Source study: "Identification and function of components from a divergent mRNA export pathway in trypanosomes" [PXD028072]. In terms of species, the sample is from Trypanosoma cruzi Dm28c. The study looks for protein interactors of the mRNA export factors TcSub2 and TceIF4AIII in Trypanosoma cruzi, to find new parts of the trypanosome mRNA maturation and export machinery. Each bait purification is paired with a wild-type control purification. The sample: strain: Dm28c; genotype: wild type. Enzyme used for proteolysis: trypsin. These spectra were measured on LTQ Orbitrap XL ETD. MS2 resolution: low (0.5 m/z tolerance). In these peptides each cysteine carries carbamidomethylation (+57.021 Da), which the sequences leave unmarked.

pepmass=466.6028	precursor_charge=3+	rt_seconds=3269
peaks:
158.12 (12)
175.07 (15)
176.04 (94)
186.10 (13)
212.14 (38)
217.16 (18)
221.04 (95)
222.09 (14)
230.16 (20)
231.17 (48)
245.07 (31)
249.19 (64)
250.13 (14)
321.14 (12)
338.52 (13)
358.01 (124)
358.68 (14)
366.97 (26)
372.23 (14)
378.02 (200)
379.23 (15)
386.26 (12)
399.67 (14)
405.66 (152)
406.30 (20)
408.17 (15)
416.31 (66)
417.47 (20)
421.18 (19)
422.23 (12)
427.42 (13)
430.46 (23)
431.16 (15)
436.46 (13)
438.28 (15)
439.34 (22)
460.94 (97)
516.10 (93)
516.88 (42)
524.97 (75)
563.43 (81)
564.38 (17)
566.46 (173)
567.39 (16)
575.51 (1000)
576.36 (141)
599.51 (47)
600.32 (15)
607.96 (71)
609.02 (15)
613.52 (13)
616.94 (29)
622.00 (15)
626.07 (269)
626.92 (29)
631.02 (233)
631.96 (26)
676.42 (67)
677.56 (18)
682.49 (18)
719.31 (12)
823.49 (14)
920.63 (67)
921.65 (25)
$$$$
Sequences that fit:
1. FTTQPFLFLKR	99%
Explained intensity: 50%
Bond coverage: 7 of 10
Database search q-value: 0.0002
Protein's organism: Trypanosoma cruzi
Observed mass: 1396.787 Da
Peak assignments: 231.17 [b2-H2O], 249.19 [b2], 416.31 [y3], 417.47 [y3 isotope], 524.97 [y8 2+], 563.43 [y4], 564.38 [y4 isotope], 566.46 [y9-H2O 2+], 575.51 [y9 2+], 616.94 [y10-H2O 2+], 626.07 [y10 2+], 676.42 [y5], 677.56 [y5 isotope], 920.63 [y7], 921.65 [y7 isotope]